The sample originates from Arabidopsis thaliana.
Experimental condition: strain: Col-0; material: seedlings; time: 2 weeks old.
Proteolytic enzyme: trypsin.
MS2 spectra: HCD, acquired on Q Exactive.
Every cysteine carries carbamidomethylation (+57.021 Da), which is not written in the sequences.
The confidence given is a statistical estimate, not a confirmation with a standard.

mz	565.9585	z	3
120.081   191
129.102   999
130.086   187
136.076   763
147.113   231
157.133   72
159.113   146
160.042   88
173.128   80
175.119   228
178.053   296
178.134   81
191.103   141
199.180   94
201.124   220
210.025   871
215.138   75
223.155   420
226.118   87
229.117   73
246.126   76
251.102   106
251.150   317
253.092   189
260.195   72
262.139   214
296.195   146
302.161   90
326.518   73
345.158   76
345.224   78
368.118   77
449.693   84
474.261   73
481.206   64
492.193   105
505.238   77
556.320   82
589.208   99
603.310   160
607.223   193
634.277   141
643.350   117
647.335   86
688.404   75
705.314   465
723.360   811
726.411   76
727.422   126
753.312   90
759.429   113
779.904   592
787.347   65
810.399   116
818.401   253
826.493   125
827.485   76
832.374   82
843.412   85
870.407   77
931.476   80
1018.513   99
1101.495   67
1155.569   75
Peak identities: 175.12: y(1); 223.16: a(2); 251.15: b(2); 302.16: y(5)++; 345.16: int. CLA; 345.22: y(3); 474.26: y(4); 603.31: y(5); 643.35: y(11)++; 723.36: y(12)++; 779.90: y(13)++; 832.37: y(7); 1155.57: y(10)-NH3
First choice: HLCLAIRNDEELGR [almost certain]
Chemical formula: C70H118N24O23S | Precursor error: +0.8 ppm | Bonds covered: 8 of 13 | Organism: Arabidopsis thaliana | Precursor neutral mass: 1694.854 Da | Stretches of unproven order: L4-R7, N8-D9, L12-G13